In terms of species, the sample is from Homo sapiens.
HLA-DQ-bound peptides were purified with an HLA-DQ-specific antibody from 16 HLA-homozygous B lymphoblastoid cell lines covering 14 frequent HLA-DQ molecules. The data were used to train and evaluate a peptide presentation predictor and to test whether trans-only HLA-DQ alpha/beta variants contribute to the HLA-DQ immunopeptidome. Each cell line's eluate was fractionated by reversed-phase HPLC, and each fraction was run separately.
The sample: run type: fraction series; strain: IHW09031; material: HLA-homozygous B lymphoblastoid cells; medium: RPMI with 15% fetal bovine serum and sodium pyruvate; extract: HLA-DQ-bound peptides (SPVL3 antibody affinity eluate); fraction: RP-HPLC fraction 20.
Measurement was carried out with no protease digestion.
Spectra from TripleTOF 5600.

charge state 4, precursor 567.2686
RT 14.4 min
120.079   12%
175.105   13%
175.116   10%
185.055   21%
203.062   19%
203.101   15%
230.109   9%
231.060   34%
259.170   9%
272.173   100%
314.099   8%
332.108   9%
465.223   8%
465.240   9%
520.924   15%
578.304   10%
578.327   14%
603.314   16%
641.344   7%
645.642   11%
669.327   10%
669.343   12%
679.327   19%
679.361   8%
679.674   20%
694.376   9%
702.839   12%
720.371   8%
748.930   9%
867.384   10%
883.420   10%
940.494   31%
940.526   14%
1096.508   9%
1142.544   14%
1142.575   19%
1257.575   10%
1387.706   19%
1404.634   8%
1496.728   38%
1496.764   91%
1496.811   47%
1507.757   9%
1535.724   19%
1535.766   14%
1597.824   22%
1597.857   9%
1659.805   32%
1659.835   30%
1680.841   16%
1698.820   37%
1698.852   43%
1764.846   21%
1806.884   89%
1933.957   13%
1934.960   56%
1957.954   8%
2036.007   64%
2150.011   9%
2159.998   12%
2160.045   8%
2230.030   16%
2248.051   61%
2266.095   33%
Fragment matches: 272.173 (y2); 1806.884 (y16); 2036.007 (y18); 1934.960 (y17); 231.060 (b2); 1659.805 (y15); 940.494 (y9); 203.062 (a2); 679.327 (y18+++); 520.924 (y14+++); 1142.544 (y11); 702.839 (y13++); 120.079 (F immonium); 645.642 (y17+++); 175.116 (y1); 1257.575 (y12); 230.109 (TQ internal); 694.376 (y6-NH3); 332.108 (b3); 1404.634 (y13); 314.099 (b3-H2O)
Candidate: DDTQFVRFDSDAASPRGEPR - 99%
Mods: none | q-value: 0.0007 | Protein: HLA class I histocompatibility antigen, C alpha chain (HLA-C, P10321) | Residues: 53-72 | Protein's organism: Homo sapiens
Likely co-fragmented peptide: TTGNYRIESVLSSSGK, 3+, precursor 566.96. Ions: 203.101 (b2); 465.223 (y5); 578.304 (y6); 1496.764 (y14); 1597.824 (y15)